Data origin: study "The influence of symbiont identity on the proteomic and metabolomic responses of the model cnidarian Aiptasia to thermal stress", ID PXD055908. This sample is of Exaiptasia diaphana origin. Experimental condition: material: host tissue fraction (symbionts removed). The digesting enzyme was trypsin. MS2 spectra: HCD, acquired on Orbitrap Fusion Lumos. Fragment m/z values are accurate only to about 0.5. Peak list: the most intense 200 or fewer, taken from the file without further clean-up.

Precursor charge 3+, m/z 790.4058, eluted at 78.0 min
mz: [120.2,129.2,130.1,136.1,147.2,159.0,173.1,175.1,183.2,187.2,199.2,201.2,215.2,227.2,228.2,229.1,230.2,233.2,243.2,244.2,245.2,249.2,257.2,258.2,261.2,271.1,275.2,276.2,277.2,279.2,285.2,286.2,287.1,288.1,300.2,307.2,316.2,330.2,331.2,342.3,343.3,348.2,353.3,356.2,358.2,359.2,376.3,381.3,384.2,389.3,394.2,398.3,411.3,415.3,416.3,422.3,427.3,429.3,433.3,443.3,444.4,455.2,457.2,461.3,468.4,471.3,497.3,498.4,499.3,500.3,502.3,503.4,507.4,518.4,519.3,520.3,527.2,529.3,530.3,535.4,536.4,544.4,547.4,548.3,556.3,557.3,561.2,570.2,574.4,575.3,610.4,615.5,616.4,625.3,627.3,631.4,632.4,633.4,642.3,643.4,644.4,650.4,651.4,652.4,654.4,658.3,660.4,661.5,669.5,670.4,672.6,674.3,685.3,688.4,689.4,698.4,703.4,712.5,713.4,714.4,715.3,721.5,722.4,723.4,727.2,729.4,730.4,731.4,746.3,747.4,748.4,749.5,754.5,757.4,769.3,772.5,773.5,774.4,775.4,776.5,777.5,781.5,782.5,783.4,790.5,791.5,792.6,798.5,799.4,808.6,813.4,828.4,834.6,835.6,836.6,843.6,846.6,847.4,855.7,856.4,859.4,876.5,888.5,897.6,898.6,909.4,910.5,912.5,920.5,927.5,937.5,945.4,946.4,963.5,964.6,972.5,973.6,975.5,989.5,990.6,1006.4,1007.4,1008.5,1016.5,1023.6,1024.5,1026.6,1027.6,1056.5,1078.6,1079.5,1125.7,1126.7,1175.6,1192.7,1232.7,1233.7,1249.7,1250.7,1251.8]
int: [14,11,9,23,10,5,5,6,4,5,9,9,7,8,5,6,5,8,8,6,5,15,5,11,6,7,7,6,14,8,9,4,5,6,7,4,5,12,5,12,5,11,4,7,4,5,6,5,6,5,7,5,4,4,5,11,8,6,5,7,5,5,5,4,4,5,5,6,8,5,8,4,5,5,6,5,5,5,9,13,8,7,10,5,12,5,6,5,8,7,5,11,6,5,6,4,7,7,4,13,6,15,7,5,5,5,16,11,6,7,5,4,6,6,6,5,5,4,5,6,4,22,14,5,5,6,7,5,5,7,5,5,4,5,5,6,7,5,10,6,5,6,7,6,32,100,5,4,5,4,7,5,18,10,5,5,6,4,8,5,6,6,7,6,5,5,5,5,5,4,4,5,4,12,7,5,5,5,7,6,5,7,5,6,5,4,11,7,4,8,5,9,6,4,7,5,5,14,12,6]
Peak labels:
147.2	y1+ +K
275.2	y2+ +Q
422.3	y3+ +F
535.4	y4+ +L
650.4	y5+ +D
721.5	y6+ +A
834.6	y7+ +L
963.5	y8+ +E
1078.6	y9+ +D
1192.7	y10+ +N
1249.7	y11+ +G
625.3	y11++
855.7	y15++
277.2	b2+ +IY
376.3	b3+ +V
433.3	b4+ +G
547.4	b5+ +N
660.4	b6+ +L
757.4	b7+ +P
920.5	b8+ +Y
257.2	y2-H2O+
518.4	y4-NH3+
703.4	y6-H2O+
529.3	b5-H2O+
249.2	a2+
348.2	a3+
129.2	y1-H2O+ or y2-H2O++
120.2	imm(F)
136.1	imm(Y)
651.4	y5+ iso1
835.6	y7+ iso1
964.6	y8+ iso1
1079.5	y9+ iso1
1250.7	y11+ iso1
Best hit: IYVGNLPYSIGNDELADLFQK
Est. probability: 0.99
Lower-ranked matches: none
Mods: none
Chemical formula: C109H165N25O34
Explained intensity: 24%
Cleavages seen: 18 of 20
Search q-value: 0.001
From protein: RRM domain-containing protein (A0A913XN93)
Protein positions: 249-269
Neutral mass: 2368.196 Da
Order taken from the database: I1-Y2, S9-I10